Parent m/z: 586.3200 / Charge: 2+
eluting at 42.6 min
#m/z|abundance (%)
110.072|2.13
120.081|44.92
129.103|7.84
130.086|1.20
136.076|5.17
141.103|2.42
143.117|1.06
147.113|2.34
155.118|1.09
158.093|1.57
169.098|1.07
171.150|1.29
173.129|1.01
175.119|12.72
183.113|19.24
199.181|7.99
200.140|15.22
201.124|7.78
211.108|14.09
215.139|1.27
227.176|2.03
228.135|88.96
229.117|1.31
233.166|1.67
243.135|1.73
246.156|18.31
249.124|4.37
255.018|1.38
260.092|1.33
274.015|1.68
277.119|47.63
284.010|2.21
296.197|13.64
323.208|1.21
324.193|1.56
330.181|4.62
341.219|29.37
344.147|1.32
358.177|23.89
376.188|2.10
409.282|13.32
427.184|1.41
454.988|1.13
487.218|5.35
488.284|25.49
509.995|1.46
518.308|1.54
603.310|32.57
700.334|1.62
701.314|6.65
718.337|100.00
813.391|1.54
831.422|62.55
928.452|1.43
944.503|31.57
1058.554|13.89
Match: INLLN(deam)DLEAR, firm
Modifications: deamidation on N5
Calculated mass: 1170.6245 Da
Cleavages seen: 8 of 9
Organism: Homo sapiens
Stretches of unproven order: L7-E8
Annotation: y1 = 175.119, y2 = 246.156, y4 = 488.284, y5 = 603.310, y6 = 718.337, y7 = 831.422, y8 = 944.503, y9 = 1058.554, b2 = 228.135, b3 = 341.219, y1-NH3 = 158.093, y3-NH3 = 358.177, y6-H2O = 700.334, y6-NH3 = 701.314, b2-NH3 = 211.108, b3-H2O = 323.208, b3-NH3 = 324.193, a2 = 200.140, internal LL-CO = 199.181, internal LN(deam)-CO = 201.124, internal LE-CO = 215.139, internal LL = 227.176, internal LN(deam) = 229.117, internal LE = 243.135, internal LN(deam)D = 344.147

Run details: The specimen is from Homo sapiens. Digestion of the proteins employed trypsin. These are HCD spectra.